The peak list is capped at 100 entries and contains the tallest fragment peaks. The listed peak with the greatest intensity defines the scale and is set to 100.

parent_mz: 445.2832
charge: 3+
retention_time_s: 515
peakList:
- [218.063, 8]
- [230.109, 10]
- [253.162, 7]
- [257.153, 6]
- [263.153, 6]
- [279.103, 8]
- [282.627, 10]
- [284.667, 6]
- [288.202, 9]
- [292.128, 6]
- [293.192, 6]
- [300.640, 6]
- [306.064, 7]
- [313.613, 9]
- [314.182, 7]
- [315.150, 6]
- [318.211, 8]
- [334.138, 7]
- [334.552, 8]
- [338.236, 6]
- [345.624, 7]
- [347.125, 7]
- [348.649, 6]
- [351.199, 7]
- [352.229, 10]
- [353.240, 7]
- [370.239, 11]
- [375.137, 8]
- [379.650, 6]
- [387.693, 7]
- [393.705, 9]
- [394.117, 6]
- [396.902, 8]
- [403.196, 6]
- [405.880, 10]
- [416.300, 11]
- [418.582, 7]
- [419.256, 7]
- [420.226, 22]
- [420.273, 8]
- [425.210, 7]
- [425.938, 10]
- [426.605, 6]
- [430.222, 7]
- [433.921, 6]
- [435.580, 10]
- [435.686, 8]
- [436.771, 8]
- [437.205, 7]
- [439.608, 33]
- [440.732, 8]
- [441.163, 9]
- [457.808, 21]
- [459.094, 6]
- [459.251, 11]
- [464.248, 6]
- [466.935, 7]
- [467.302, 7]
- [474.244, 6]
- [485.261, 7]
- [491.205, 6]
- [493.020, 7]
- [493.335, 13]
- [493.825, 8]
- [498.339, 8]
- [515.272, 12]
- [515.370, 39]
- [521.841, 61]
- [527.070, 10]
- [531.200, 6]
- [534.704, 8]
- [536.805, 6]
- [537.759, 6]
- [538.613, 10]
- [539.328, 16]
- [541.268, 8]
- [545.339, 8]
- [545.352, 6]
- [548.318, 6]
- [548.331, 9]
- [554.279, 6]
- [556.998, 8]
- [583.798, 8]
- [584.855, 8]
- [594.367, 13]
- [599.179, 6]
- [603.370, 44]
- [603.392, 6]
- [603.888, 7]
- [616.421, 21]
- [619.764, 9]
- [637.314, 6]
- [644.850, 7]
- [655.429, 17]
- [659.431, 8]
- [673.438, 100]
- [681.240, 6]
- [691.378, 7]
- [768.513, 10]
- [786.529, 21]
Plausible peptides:
1) KYGAKLGTVIRK (confident, 99%)
Monoisotopic mass: 1332.8242 Da
Mass error: +2.7 ppm
Matched intensity: 43%
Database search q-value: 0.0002
Ion assignments: 416.300 y3 | 515.370 y4 | 616.421 y5 | 673.438 y6 | 786.529 y7 | 457.808 y8²⁺ | 493.335 y9²⁺ | 521.841 y10²⁺ | 603.370 y11²⁺ | 420.226 b4 | 548.318 b5 | 594.367 b11²⁺ | 498.339 y4-NH3 | 655.429 y6-H2O | 768.513 y7-H2O | 403.196 b4-NH3 | 351.199 b7-NH3²⁺ | 439.608 precursor-NH3³⁺ | 292.128 internal YGA

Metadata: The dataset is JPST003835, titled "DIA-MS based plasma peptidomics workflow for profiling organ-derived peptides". This sample is of Mus musculus origin. Experimental condition: material: pancreas; extract: endogenous peptide extract. Undigested sample; no protease applied. Source instrument: timsTOF HT.